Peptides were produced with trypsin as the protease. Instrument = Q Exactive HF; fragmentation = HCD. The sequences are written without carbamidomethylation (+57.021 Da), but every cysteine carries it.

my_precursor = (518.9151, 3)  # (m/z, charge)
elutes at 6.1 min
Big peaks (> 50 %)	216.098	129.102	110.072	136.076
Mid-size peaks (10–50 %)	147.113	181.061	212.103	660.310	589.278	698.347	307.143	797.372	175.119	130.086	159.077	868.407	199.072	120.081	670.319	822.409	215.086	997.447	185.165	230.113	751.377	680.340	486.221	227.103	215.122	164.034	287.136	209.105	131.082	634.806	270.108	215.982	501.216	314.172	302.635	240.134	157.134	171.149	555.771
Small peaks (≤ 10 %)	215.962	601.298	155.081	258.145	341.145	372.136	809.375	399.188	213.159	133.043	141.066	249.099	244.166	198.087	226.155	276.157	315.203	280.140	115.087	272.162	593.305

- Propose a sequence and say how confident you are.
  SQASALEAHAAPNCK
Probability correct: 0.99
Other candidates: none found

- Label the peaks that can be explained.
  b2 (216.098); y1-H2O (129.102); imm(H) (110.072); y1 (147.113); internal PN (212.103); y6 (660.310); y5 (589.278); y2 (307.143); y7 (797.372); y1-NH3 (130.086); internal AS (159.077); y8 (868.407); b2-NH3 (199.072); y13^2 (670.319); y9 (997.447); internal ASA (230.113); b3 (287.136); internal AH (209.105); internal AS-CO (131.082); y12^2 (634.806); b3-NH3 (270.108); y4-NH3 (501.216); internal ALE (314.172); internal AAP (240.134); y10^2 (555.771); internal PNC (372.136); y7^2 (399.188); imm(C(cam)) (133.043); internal AS-H2O (141.066); b2-H2O (198.087); internal AHA (280.140); internal SAL (272.162)